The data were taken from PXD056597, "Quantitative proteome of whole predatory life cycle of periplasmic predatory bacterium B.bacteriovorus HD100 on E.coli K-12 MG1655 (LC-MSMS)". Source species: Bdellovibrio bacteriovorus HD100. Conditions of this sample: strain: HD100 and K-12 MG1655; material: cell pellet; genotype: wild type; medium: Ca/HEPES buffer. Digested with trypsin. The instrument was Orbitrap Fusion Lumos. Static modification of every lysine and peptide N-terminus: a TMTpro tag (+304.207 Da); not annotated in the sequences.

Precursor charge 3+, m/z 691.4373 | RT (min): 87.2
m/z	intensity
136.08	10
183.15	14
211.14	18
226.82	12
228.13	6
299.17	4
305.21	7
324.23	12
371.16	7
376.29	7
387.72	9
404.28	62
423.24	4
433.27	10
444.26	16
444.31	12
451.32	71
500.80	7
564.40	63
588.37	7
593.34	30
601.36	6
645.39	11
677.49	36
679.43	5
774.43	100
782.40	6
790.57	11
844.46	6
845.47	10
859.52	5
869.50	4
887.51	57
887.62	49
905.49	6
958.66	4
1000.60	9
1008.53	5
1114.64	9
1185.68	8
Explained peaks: 774.43 b5 | 451.32 y1 | 564.40 y2 | 404.28 b1 | 887.51 b6 | 887.62 y5 | 677.49 y3 | 211.14 internal-PL | 183.15 internal-PL-CO | 324.23 internal-PLL | 444.31 y5++ | 790.57 y4 | 645.39 b4 | 1000.60 b7 | 1114.64 b8 | 1185.68 b9 | 371.16 internal-PSGE | 588.37 b3 | 305.21 cleaved tag | 376.29 a1 | 228.13 internal-IN | 859.52 a6 | 958.66 y6 | 869.50 b6-H2O | 299.17 internal-INA
Suggested sequence: VPSGEIINAPLLLK
Estimated probability: 0.99
Could also be: none
Chemical formula: C84[13C]14H168N18[15N]4O25 | Precursor mass error: -0.1 ppm | Explained intensity: 81% | Backbone bonds with an ion: 12 of 13 | Taxon: Bdellovibrio bacteriovorus | Order not shown by the fragments: P2-S3